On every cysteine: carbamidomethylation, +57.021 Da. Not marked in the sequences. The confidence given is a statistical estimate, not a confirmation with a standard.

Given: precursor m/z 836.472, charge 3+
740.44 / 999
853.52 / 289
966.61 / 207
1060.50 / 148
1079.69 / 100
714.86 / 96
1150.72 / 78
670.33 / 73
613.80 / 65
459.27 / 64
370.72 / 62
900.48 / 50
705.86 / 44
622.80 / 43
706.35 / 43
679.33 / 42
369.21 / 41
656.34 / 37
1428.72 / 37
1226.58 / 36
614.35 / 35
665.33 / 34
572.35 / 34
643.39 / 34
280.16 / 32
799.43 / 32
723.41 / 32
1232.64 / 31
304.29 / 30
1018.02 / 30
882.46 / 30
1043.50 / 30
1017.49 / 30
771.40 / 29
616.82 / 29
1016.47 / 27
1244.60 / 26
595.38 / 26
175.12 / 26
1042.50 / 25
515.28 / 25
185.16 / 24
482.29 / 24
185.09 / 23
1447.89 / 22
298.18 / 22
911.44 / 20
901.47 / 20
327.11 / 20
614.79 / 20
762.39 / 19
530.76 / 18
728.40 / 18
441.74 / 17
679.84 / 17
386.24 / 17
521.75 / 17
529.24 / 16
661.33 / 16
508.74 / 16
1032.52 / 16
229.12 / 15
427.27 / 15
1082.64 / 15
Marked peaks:
- y1, 175.12
- internal PS, 185.09
- internal EV, 229.12
- b3-NH3, 298.18
- b4-NH3, 369.21
- y7^2, 370.72
- b4, 386.24
- y8^2, 427.27
- b9-H2O^2, 441.74
- y4, 459.27
- internal PSLAL, 482.29
- b5, 515.28
- b10-H2O^2, 521.75
- b10^2, 530.76
- y5, 572.35
- internal PSLALL, 595.38
- b12-H2O^2, 613.80
- b6, 614.35
- b12^2, 622.80
- y6, 643.39
- b13-H2O^2, 670.33
- b13^2, 679.33
- b14-H2O^2, 705.86
- b14-NH3^2, 706.35
- b14^2, 714.86
- y7-NH3, 723.41
- b7, 728.40
- y7, 740.44
- b15-H2O^2, 762.39
- b15^2, 771.40
- b8, 799.43
- y8, 853.52
- b9-H2O, 882.46
- b9, 900.48
- y9, 966.61
- b10-H2O, 1042.50
- b10-H2O isotope, 1043.50
- b10, 1060.50
- y10, 1079.69
- y11, 1150.72
- b12-H2O, 1226.58
- b12, 1244.60
- b14, 1428.72
- y14, 1447.89
Assignment: KSVAEVNATCPSLALLLPALGNLR - 0.99
Modifications: only the fixed ones
Matched intensity: 87%
Bonds covered: 17 of 23
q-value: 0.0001
Protein: Histidine--tRNA ligase, cytoplasmic (TGGT1_280600, S7W2N3)
Neutral mass: 2506.394 Da
Residues whose order the peaks leave open: K1-A4, P11-S12, G21-L23

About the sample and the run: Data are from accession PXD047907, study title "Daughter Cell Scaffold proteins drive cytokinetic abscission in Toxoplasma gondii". The sample was obtained from Toxoplasma gondii GT1. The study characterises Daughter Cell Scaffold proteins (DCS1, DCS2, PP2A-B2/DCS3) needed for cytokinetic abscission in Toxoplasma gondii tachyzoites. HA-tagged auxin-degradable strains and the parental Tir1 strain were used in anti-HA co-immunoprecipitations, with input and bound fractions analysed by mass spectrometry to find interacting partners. Recorded for this sample: material: tachyzoites. Cleavage enzyme: trypsin. Run on Q Exactive.